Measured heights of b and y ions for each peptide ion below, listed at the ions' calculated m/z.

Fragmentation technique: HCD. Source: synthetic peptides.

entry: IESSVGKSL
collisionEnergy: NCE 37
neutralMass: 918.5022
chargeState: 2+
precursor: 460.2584
MZ: [132.102, 219.134, 243.134, 347.229, 404.250, 503.319, 590.351, 677.383, 788.415, 806.425]
relInt: [26, 22, 100, 45, 87, 25, 17, 40, 15, 19]
assignment: ["y1", "y2", "b2", "y3", "y4", "y5", "y6", "y7", "b8", "y8"]

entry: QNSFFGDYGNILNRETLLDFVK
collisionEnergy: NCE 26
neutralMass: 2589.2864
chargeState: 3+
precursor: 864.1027
MZ: [147.113, 243.109, 246.181, 330.141, 393.250, 477.209, 508.277, 674.385, 734.445, 787.949, 816.459, 835.492, 897.991, 955.505, 964.535, 984.015, 1057.549, 1131.084, 1174.600, 1231.621]
relInt: [7, 12, 3, 5, 8, 4, 2, 3, 3, 3, 15, 2, 27, 16, 2, 100, 78, 19, 28, 7]
assignment: ["y1", "b2", "y2", "b3", "y3", "b4", "y4", "y11++", "y6", "y13++", "y14++", "y7", "y15++", "y16++", "y8", "y17++", "y18++", "y19++", "y20++", "y21++"]

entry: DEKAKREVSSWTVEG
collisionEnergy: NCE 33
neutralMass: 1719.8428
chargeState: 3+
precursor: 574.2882
MZ: [205.082, 245.077, 304.150, 373.172, 429.227, 444.209, 478.762, 522.278, 565.794, 572.304, 639.328, 658.833, 709.357, 728.405, 758.891, 857.448, 956.516, 1043.548, 1130.580]
relInt: [40, 10, 7, 4, 1, 8, 4, 6, 20, 2, 1, 35, 100, 3, 36, 2, 5, 2, 2]
assignment: ["y2", "b2", "y3", "b3", "b7++", "b4", "b8++", "b9++", "b10++", "b5", "y11++", "b11++", "b12++", "b6", "b13++", "b7", "b8", "b9", "b10"]

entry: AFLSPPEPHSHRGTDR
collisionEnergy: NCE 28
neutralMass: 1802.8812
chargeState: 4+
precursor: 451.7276
MZ: [175.119, 219.113, 332.197, 354.844, 371.191, 414.707, 419.229, 430.210, 448.215, 462.560, 483.237, 491.571, 531.763, 532.264, 596.284, 644.811, 693.337, 736.853]
relInt: [8, 17, 3, 5, 1, 2, 1, 14, 2, 100, 1, 8, 25, 13, 5, 72, 14, 3]
assignment: ["y1", "b2", "b3", "y9+++", "y6++", "y7++", "b4", "y11+++", "y4", "y12+++", "y8++", "y13+++", "y9++", "b10++", "y10++", "y11++", "y12++", "y13++"]

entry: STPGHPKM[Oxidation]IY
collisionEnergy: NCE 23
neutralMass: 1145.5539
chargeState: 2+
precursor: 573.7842
MZ: [182.081, 189.087, 295.165, 426.705, 442.201, 479.744, 483.247, 530.268, 667.348, 705.368, 804.407, 852.403, 861.429, 958.482, 965.487]
relInt: [3, 9, 3, 1, 2, 100, 23, 2, 11, 2, 2, 2, 2, 18, 2]
assignment: ["y1", "b2", "y2", "b8++", "y3", "y8++", "b9++", "y9++", "y5", "b7", "y6", "b8", "y7", "y8", "b9"]

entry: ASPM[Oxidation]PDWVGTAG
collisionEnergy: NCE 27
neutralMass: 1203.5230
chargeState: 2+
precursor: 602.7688
MZ: [147.076, 159.076, 248.124, 305.146, 403.165, 404.214, 801.324, 802.373, 900.392, 957.413, 1058.461]
relInt: [100, 34, 7, 28, 62, 31, 48, 43, 42, 11, 23]
assignment: ["y2", "b2", "y3", "y4", "b4", "y5", "b7", "y8", "b8", "b9", "b10"]